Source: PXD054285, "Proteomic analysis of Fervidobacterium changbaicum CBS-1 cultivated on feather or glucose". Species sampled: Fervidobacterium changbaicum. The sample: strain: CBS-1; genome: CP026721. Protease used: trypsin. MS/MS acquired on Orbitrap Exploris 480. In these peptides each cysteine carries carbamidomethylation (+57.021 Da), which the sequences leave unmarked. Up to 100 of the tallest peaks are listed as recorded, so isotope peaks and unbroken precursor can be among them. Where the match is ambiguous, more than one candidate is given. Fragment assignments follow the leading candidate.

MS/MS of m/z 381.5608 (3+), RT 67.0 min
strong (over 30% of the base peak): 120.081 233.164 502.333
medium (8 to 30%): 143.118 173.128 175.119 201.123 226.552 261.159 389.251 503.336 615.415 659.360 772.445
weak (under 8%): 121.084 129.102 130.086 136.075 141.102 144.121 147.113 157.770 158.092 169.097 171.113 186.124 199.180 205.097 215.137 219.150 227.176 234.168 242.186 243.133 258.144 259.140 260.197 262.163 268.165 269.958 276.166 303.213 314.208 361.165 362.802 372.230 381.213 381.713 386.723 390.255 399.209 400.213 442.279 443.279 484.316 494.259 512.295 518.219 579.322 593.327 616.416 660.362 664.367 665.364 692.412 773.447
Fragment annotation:
mz,ion
175.12,y1 +R
399.21,y3 +SH
512.30,y4 +I
659.36,y5 +F
772.45,y6 +I
386.72,y6++
171.11,b2 +GI
258.14,b3 +S
484.32,b5 +II
158.09,y1-NH3
143.12,a2
314.21,int ISI
120.08,immonium F
121.08,immonium F 13C
144.12,a2 13C
400.21,y3 13C
660.36,y5 13C
773.45,y6 13C
Peptide call: GISIIFISHR
Confidence: very strong, 99%
Also possible: -
Modifications: none; Molecular formula: C53H87N15O13; Calculated mass: 1141.6608 Da; Cleavages seen: 7 of 9; Organism: Fervidobacterium changbaicum; Stretches of unproven order: G1-I2, S8-H9